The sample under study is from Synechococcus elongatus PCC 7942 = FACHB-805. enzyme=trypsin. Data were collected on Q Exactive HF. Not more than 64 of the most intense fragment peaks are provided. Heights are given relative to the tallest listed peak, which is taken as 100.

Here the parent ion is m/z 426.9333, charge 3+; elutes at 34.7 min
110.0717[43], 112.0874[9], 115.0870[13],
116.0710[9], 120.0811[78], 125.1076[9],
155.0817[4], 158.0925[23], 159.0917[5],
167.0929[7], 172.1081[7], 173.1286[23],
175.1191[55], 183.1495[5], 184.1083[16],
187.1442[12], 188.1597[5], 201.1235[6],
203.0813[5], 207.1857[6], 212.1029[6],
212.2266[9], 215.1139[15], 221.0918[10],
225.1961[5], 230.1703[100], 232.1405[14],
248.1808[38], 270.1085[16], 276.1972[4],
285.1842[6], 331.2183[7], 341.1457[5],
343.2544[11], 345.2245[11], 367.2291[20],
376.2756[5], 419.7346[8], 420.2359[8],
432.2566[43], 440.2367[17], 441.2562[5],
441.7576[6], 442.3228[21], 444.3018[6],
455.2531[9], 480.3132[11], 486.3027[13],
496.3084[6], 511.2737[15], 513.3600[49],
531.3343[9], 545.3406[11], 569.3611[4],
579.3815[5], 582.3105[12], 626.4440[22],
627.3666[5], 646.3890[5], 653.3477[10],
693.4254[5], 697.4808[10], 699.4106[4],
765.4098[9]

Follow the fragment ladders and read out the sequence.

Taking the precursor at m/z 426.9333 with its charge of 3+, we get a neutral mass of 1277.778 Da.

y ladder, starting at 19.018 for water plus a proton, read from the C-terminus:
y1 175.1191: +156.1013 = R
y ion 440.2367: +265.1176 = a gap that fits H + Q (order open)
y ion 511.2737: +71.0370 = A
y ion 582.3105: +71.0368 = A
y ion 653.3477: +71.0372 = A
From: last y ion; to: whole peptide (MH+); difference: 625.44 = an unresolved gap

b series, read from the N-terminus, beginning at a proton (1.007):
b1 343.2544: +342.2471 = L/I with the terminal +229.16
b2 442.3228: +99.0684 = V
b3 513.3600: +71.0372 = A
b4 626.4440: +113.0840 = L/I
b5 697.4808: +71.0368 = A

That gives (+229.16)-LVALAAA<gap 265.1176>R; these steps do not settle the rest. L is written for L/I.

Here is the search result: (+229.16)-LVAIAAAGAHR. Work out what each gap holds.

265.1176 Da is GAH, whose residues add up to 265.117.
Calculated mass 1277.777 Da; observed 1277.778 Da.

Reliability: 0.99
Explained peaks:
mz,ion
110.0717,immonium H
112.0874,immonium R-NH3
158.0925,y1-NH3
175.1191,y1
230.1703,intact tag
343.2544,b1
440.2367,y4
442.3228,b2
511.2737,y5
513.3600,b3
582.3105,y6
626.4440,b4
653.3477,y7
697.4808,b5